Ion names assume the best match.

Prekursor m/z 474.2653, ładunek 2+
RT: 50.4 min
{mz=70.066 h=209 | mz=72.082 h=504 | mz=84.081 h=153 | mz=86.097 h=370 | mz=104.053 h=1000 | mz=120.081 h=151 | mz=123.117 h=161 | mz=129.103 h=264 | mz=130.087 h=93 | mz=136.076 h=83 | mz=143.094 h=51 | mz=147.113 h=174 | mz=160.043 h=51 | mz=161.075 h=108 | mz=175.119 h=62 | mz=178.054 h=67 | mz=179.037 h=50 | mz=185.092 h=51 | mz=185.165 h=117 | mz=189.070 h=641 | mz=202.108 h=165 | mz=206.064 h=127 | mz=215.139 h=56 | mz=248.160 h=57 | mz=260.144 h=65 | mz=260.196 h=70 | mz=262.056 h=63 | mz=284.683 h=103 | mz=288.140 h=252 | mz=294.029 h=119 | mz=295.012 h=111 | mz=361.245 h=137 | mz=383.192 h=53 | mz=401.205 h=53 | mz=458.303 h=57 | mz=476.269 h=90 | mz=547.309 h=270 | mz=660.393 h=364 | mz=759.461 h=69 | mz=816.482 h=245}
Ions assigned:
imm V	72.082
imm K-NH3	84.081
imm L/I	86.097
imm M	104.053
y1-H2O	129.103
y1-NH3	130.087
y1	147.113
a2	161.075
b2	189.070
internal TL	215.139
a3	260.144
y2	260.196
b3	288.140
y3	361.245
internal LADT	401.205
y4	476.269
y5	547.309
y6	660.393
y7	759.461
y8	816.482
Top candidate: MGVLADTLK
P(correct): 0.99
Modified residues: none
Formula: C41H74N10O13S
Error: +0.3 ppm
Backbone bonds with an ion: 8 of 8
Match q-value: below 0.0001
Organism: Ectocarpus siliculosus
Neutral mass: 946.516 Da
Residues the ladder does not order: none

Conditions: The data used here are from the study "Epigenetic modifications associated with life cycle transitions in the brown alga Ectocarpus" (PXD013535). The analysed material came from Ectocarpus siliculosus. Sample conditions: strain: Ec32; material: histones from isolated nuclei; extract: acid-extracted histones, SDS-PAGE gel band, protease digest. The proteins had been digested by trypsin. Instrument: Q Exactive HF-X; fragmentation: HCD.